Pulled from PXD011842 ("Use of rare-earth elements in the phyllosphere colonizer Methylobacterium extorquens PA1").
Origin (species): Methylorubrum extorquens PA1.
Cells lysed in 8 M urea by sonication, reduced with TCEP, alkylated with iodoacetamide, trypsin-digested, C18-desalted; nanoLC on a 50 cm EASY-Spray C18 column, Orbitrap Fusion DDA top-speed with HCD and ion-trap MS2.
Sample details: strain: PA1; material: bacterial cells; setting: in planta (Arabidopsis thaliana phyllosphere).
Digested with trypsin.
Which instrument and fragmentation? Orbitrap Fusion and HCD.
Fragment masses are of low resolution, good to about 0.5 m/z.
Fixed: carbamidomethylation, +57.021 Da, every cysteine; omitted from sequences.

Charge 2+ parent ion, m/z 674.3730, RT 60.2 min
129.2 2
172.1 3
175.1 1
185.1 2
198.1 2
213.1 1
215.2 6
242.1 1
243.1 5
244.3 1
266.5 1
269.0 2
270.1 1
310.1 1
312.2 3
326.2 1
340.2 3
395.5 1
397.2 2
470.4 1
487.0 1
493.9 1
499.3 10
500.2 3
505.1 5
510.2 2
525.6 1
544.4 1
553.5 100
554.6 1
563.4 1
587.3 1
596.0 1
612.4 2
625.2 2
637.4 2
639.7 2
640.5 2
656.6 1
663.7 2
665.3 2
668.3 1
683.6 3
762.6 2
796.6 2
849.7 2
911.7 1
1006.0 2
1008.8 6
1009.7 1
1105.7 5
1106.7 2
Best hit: GGGAPPDLALPVAGR
Conf.: high
Molecular formula: C59H98N18O18
Precursor mass error: +0.6 ppm
Intensity explained: 73%
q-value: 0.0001
Assigned peaks: 172.1 is b3, 243.1 is b4, 312.2 is a5, 340.2 is b5, 499.3 is y5, 500.2 is y5+i, 505.1 is y10²⁺, 553.5 is y11²⁺, 612.4 is y6, 683.6 is y7, 849.7 is b10, 1008.8 is y10, 1009.7 is y10+i, 1105.7 is y11, 1106.7 is y11+i